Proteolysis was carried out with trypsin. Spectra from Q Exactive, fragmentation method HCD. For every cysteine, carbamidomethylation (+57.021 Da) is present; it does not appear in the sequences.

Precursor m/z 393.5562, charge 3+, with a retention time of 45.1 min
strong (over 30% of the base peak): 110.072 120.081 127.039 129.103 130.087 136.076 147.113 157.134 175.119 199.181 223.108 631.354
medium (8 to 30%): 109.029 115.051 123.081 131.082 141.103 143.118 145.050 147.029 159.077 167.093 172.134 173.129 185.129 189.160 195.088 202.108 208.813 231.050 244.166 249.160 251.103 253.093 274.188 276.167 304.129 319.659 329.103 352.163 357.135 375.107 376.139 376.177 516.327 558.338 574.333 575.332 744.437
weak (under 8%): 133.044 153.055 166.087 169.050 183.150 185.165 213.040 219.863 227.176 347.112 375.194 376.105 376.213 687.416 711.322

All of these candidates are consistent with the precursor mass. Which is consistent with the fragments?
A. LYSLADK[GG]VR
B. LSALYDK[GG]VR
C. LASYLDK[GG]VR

C, that is, LASYLDK[GG]VR. b and y ion matches: 4 for A, 4 for B and 6 for C.

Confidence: confident
Assignments: 136.076 imm Y, 631.354 y4, 175.119 y1, 157.134 a2, 744.437 y5, 185.129 b2, 516.327 y3, 274.188 y2, 244.166 a3